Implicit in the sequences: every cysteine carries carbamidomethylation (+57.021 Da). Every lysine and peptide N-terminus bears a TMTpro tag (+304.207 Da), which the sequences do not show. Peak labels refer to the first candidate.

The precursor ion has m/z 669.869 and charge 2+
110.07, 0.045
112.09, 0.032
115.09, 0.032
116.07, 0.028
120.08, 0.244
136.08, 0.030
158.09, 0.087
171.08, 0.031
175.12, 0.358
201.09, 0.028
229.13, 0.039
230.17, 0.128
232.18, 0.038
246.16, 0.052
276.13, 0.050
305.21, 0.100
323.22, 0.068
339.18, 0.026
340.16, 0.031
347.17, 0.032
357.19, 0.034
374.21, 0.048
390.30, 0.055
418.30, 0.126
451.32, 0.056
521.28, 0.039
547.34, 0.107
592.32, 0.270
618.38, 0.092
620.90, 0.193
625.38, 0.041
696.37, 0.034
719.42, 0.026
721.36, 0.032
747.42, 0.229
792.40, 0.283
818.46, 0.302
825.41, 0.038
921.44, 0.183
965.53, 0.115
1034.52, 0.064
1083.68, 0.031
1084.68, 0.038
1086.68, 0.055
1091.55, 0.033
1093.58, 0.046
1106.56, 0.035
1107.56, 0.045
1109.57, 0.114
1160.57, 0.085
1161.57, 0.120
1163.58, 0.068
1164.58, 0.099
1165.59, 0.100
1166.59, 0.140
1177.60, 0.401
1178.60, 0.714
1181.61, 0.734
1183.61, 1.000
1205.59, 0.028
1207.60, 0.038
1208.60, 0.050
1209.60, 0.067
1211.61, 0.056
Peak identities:
- 175.12: y1 +R
- 246.16: y2 +A
- 374.21: y3 +Q
- 521.28: y4 +F
- 592.32: y5 +A
- 721.36: y6 +E
- 792.40: y7 +A
- 921.44: y8 +Q[Deamidated]
- 418.30: b1 +L
- 547.34: b2 +Q[Deamidated]
- 618.38: b3 +A
- 747.42: b4 +E
- 818.46: b5 +A
- 965.53: b6 +F
- 1093.58: b7 +Q
- 158.09: y1-NH3
- 229.13: y2-NH3
- 357.19: y3-NH3
- 390.30: a1
- 719.42: a4
- 347.17: int. AFQ
- 112.09: imm. R-NH3
- 120.08: imm. F
- 305.21: cleaved tag
Likeliest peptide: LQ[Deamidated]AEAFQAR
Certainty: very high, 99%
Lower-ranked matches: n/a
Molecular formula: C53[13C]7H96N14[15N]2O18
Theoretical neutral mass: 1337.7264 Da
Matched intensity: 37%
Backbone bonds with an ion: 8 of 8
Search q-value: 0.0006
Protein's organism: Homo sapiens
Precursor neutral mass: 1337.723 Da
Stretches of unproven order: none

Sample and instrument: Sample from Homo sapiens. enzyme=trypsin. Tandem mass spectra were obtained on Orbitrap Exploris 480 by means of HCD fragmentation.